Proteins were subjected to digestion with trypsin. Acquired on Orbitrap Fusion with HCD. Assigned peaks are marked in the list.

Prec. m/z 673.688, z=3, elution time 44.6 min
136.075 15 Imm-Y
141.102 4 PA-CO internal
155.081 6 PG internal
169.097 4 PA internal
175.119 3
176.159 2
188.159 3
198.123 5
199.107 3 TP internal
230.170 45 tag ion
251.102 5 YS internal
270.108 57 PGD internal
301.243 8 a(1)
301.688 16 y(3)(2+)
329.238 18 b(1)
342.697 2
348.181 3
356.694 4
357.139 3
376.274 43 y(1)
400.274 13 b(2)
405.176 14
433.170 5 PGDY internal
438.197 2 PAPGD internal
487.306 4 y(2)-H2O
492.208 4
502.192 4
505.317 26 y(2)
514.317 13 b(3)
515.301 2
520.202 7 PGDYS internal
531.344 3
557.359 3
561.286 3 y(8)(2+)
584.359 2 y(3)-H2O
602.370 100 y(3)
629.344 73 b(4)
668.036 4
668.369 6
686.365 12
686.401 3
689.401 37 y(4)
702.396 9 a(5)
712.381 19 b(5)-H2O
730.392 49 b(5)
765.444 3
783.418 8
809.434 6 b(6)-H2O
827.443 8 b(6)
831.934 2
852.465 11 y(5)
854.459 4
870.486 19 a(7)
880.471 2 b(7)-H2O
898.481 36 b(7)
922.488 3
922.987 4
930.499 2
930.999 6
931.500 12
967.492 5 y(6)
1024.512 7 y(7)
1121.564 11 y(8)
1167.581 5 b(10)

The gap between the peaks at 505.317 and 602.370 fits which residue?
The interval measures 97.053 and matches proline (P), residue mass 97.053.

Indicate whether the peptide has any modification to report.
Affirmative: a TMT 6/10/11-plex tag on the N-terminus and a TMT 6/10/11-plex tag on K15.

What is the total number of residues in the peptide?
15 residues.

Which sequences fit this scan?
[TMT6plex]-VANDTPAPGDYSPEK[TMT6plex] - very high

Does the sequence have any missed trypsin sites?
No missed cleavages.

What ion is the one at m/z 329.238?
m/z 329.238, ion b(1), the first residue (V), charge 1+.

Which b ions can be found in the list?
b1, b2, b3, b4, b5, b6, b7 and b10.